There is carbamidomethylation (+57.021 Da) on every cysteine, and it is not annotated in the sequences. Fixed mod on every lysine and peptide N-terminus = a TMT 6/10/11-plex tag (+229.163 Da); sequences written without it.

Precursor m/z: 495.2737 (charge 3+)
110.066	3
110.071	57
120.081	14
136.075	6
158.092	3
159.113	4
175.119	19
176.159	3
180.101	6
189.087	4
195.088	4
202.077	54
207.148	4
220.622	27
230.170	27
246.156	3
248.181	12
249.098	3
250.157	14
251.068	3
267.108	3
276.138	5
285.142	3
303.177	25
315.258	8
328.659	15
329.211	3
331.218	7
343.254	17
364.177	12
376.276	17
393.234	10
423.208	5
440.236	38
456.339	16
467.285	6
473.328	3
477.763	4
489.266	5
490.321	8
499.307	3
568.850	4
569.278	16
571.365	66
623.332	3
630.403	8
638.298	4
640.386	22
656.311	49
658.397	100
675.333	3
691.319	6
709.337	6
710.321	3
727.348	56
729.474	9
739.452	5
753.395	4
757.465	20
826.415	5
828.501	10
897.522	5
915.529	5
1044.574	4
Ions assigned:
658.397: b4
571.365: b3
110.071: imm. H
727.348: y7
656.311: y6
440.236: y4
230.170: intact tag
220.622: y4(2+)
303.177: y3
640.386: b4-H2O
757.465: b5
175.119: y1
343.254: b1
456.339: b2
569.278: y5
328.659: y6(2+)
364.177: y7(2+)
828.501: b6
729.474: a5
630.403: a4
315.258: a1
709.337: y7-H2O
276.138: y5-H2O(2+)
489.266: precursor-H2O(3+)
915.529: b7
826.415: y8
897.522: b7-H2O
423.208: y4-NH3
739.452: b5-H2O
195.088: internal-HG
1044.574: b8
638.298: y6-H2O
158.092: y1-NH3
267.108: internal-EH
710.321: y7-NH3
246.156: y2
249.098: internal-EH-H2O
285.142: y5(2+)
Leading candidate: ILDSVASEHGAR
Probability correct: 0.99
Chemical formula: C60[13C]4H107N18[15N]O21; Intensity explained: 77%; Termini: one end was not made by the enzyme

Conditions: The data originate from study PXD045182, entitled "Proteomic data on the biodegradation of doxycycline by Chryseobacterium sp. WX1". The origin of the sample is Chryseobacterium sp. P567. The sample: strain: WX1; material: cells; time: 24 h; medium: doxycycline degradation medium. The digestion used trypsin. MS/MS on Orbitrap Exploris 480, fragmentation by HCD.